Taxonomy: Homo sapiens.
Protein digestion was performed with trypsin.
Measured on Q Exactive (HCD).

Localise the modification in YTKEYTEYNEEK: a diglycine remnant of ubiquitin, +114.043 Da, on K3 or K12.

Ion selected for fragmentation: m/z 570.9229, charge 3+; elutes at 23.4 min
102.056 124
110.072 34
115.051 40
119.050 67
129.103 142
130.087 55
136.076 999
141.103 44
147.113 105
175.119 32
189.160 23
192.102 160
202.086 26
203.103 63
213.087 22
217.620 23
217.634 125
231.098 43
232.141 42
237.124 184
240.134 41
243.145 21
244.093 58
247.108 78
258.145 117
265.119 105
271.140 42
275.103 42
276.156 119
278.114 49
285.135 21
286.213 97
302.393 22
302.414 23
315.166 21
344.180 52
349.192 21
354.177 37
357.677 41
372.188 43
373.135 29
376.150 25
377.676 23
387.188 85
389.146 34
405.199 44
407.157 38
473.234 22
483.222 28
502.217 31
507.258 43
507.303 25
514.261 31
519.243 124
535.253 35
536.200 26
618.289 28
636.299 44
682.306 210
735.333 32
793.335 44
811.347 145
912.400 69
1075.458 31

Localized to K3: YTK(+114.04)EYTEYNEEK. The modification must be on K3, not on K12, to fit y2 at 276.156, y5 at 682.306 and y6 at 811.347.

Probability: 99%
Fragment annotation:
imm(Y) 136.076
y5 682.306
a2 237.124
y6 811.347
y1-H2O 129.103
y4 519.243
imm(E) 102.056
y2 276.156
y2-H2O 258.145
y1 147.113
b2 265.119
y3-H2O 387.188
b2-H2O 247.108
y7 912.400
y3++ 203.103
int. NE 244.093
y1-NH3 130.087
int. YN 278.114
y3 405.199
y6-H2O 793.335
b4 636.299
int. K(+114.04)E 372.188
int. TE 231.098
b3 507.258
int. EYN 407.157
int. K(+114.04)E-H2O 354.177
int. K(+114.04)EY 535.253
int. EYN-H2O 389.146
y4-NH3 502.217
y8 1075.458
int. NEE 373.135
b4-H2O 618.289
int. EYNE 536.200
int. TE-H2O 213.087
int. TK(+114.04)E 473.234